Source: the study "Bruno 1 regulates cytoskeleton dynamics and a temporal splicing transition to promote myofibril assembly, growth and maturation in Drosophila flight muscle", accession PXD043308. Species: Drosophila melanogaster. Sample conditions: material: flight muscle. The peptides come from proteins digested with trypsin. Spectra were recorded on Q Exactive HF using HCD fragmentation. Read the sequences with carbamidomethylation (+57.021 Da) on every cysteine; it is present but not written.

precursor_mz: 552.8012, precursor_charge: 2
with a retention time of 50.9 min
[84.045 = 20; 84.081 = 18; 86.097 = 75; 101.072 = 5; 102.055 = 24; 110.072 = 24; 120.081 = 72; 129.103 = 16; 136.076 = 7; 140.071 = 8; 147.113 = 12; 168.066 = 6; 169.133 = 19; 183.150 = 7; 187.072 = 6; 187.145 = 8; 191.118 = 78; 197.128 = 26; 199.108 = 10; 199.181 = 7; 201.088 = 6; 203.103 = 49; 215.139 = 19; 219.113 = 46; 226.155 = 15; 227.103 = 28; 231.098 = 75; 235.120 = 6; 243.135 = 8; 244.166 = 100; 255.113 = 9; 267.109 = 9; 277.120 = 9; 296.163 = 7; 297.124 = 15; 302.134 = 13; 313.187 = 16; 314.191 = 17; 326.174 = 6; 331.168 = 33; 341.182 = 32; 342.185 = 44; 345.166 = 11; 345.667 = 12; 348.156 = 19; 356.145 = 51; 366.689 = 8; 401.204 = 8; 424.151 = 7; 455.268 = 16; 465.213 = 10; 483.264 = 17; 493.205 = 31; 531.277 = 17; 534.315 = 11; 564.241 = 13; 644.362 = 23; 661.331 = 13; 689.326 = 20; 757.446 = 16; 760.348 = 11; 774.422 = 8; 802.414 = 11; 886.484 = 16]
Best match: AFEILTADPK, secure
Chemical formula: C51H81N11O16; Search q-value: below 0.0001; Observed mass: 1103.588 Da
Peak assignments:
147.113 y1
244.166 y2
531.277 y5
644.362 y6
757.446 y7
886.484 y8
219.113 b2
348.156 b3
129.103 y1-H2O
226.155 y2-H2O
341.182 y3-H2O
191.118 a2
401.204 LTAD internal
84.045 immonium E-H2O
84.081 immonium K-NH3
86.097 immonium L/I
102.055 immonium E
120.081 immonium F